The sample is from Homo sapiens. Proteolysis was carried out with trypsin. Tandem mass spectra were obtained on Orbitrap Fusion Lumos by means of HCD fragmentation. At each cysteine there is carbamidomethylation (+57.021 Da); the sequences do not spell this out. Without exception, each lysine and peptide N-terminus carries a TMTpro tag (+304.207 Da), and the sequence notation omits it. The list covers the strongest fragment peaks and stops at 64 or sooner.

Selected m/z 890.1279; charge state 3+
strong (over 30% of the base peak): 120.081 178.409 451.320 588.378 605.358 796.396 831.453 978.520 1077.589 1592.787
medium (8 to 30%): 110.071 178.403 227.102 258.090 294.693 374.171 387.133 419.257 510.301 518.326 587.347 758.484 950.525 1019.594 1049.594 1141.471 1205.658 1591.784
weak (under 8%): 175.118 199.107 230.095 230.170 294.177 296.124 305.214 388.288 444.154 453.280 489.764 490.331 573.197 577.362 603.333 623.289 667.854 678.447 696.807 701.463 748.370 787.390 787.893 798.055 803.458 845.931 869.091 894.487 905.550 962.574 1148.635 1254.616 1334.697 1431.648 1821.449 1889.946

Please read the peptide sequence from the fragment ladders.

The precursor is at m/z 890.1279, its charge is 3+, and its neutral mass is 2667.362 Da.

y fragments, read from the C-terminus, starting with one water and one proton (19.018):
y1 451.320: +432.302 = K(+304.21)
y2 588.378: +137.058 = H
y3 701.463: +113.085 = L/I
y4 758.484: +57.021 = G
y5 905.550: +147.066 = F
y6 962.574: +57.024 = G
y7 1019.594: +57.020 = G
y8 1148.635: +129.041 = E
y9 1205.658: +57.023 = G
y ion 1591.784: +386.126 = an unassigned stretch
Final y -> MH+: 1076.59 = an unassigned stretch

b series, read from the N-terminus, starting from a proton (1.007):
b1 419.257: +418.250 = N with the terminal +304.21
b2 518.326: +99.069 = V
b3 605.358: +87.032 = S
b5 831.453: +226.095 = a gap (could be E + P, in either order)
b6 978.520: +147.067 = F
b7 1077.589: +99.069 = V

That gives NVS[226.095 Da]FV[386.126 Da]GEGGFGLHK; these steps do not settle the rest. I and L are not distinguished.

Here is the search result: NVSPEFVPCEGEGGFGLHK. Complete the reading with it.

PE weighs 226.095, for the gap of 226.095.
PC[Carbamidomethyl]E weighs 386.126, for the gap of 386.126.
Peptide mass: 2667.361 Da (calculated).

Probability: 0.99
Assignments: b3 = 605.358 | b5 = 831.453 | b6 = 978.520 | b7 = 1077.589 | imm. F = 120.081 | y2 = 588.378 | y12^2 = 796.396 | y1 = 451.320 | y12 isotope = 1592.787 | b2 = 518.326 | y12 = 1591.784 | y2^2 = 294.693 | b1 = 419.257 | y4 = 758.484 | int. PE = 227.102 | y9 = 1205.658 | y7 = 1019.594 | int. PCE = 387.133 | a6 = 950.525 | imm. H = 110.071 | int. PC = 258.090 | int. PEF = 374.171 | a7 = 1049.594 | y7^2 = 510.301 | b3-H2O = 587.347 | whole tag = 305.214 | int. PCEGE = 573.197 | y3 = 701.463 | y12-H2O^2 isotope = 787.893 | a5 = 803.458 | y9^2 = 603.333 | a2 = 490.331 | int. PCEG = 444.154 | y12-H2O^2 = 787.390 | y5 = 905.550 | int. PE-CO = 199.107 | y6 = 962.574 | y5^2 = 453.280 | int. PC-CO = 230.095 | y10^2 = 667.854 | y8 = 1148.635 | a3 = 577.362 | y13^2 = 845.931